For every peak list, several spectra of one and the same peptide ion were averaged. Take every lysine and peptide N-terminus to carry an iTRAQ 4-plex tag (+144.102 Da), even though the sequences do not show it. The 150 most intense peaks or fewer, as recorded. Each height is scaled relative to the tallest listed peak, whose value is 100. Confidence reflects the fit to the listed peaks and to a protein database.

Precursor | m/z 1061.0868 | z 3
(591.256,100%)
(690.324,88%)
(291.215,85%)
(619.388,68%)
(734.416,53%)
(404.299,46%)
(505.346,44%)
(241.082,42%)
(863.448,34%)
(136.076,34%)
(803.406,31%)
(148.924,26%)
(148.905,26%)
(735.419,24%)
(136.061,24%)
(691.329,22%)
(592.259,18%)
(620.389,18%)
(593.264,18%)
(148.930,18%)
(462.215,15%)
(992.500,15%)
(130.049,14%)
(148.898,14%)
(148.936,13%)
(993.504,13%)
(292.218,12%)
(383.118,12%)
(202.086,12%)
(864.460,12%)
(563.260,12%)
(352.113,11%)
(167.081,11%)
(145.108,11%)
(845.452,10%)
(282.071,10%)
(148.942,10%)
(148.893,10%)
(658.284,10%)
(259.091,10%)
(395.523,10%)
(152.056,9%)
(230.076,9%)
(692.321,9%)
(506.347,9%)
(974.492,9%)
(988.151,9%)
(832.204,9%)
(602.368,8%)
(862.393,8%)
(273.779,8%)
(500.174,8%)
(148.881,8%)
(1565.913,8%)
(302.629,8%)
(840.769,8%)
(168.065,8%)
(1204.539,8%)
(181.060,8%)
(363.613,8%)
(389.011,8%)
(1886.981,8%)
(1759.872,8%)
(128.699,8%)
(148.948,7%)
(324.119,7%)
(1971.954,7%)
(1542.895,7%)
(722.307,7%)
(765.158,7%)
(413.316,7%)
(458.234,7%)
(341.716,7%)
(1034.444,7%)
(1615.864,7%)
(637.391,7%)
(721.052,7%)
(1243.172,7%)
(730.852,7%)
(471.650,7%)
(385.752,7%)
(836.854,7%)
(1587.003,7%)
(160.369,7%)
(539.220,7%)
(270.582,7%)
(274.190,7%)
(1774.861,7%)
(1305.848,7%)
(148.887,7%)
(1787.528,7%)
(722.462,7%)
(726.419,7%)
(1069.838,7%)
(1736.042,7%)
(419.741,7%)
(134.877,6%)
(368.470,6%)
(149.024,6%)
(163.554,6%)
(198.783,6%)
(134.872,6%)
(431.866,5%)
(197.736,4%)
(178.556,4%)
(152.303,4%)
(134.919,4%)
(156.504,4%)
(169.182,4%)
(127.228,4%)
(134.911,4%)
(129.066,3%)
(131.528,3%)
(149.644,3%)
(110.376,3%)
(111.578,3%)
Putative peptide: EGMEVLS(ph)S(ph)DEEEEEEYEEDNTLK
Certainty: 0.75
Runners-up: EGMEVLS(ph)SDEEEEEEY(ph)EEDNTLK 0.15; EGMEVLSS(ph)DEEEEEEY(ph)EEDNTLK 0.05
The fragments leave the site open.
Interpreted peaks, assuming the first: b4 at 591.256 | b5 at 690.324 | y1 at 291.215 | y4 at 619.388 | y5 at 734.416 | y2 at 404.299 | y3 at 505.346 | internal-EE-H2O at 241.082 | immonium Y at 136.076 | b6 at 803.406 | y5 13C at 735.419 | b5 13C at 691.329 | b4 13C at 592.259 | y4 13C at 620.389 | b3 at 462.215 | y7 at 992.500 | y7 13C at 993.504 | y1 13C at 292.218 | internal-DN-CO at 202.086 | a4 at 563.260 | intact tag at 145.108 | y6-H2O at 845.452 | internal-EE at 259.091 | internal-DN at 230.076 | b5 13C2 at 692.321 | y3 13C at 506.347 | y7-H2O at 974.492 | y4-NH3 at 602.368 | y1-NH3 at 274.190

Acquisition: The sample was prepared from Plasmodium falciparum. These are HCD spectra.